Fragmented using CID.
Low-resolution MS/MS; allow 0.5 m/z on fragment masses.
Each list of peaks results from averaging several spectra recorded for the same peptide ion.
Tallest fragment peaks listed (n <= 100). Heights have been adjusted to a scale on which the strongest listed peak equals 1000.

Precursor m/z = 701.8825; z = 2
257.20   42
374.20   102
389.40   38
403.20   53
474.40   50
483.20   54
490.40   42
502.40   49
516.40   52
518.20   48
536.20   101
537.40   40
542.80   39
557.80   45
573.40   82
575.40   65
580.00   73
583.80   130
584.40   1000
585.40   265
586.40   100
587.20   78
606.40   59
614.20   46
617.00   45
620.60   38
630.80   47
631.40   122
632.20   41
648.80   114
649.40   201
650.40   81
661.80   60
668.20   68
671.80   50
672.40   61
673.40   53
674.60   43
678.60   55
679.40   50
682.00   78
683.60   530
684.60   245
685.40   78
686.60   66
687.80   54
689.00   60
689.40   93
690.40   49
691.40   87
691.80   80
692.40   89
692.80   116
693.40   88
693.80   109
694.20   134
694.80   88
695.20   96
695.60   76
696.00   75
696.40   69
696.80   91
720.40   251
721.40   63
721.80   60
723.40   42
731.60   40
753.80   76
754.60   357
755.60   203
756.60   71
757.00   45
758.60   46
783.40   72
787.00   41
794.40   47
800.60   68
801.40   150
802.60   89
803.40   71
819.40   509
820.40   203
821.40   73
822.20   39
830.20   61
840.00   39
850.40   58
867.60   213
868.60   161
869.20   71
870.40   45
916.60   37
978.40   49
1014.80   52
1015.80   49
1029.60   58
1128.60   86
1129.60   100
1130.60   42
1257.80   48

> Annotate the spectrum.
y3 +VQK 374.20, y5 +PL 584.40, y6 +V 683.60, y7 +A 754.60, y8 +L 867.60, y9 +F 1014.80, b5 536.20, b6 +L 649.40, b7 +A 720.40, b8 +V 819.40, b9 +P 916.60, b10 +L 1029.60, b11 +V 1128.60, y2-H2O 257.20, b5-H2O 518.20, b6-H2O 631.40, b8-H2O 801.40, precursor-H2O²⁺ 692.80, y5 M+1 585.40, b6 M+1 650.40, y6 M+1 684.60, b7 M+1 721.40, y7 M+1 755.60, b8-H2O M+1 802.60, b8 M+1 820.40

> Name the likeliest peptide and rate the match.
DESGFLAVPLVQK [secure, 99%]

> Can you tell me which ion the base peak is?
Ion: y5. m/z: 584.40. Corresponds to the last 5 residues (PLVQK), charge 1+.

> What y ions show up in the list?
y3, y5, y6, y7, y8 and y9.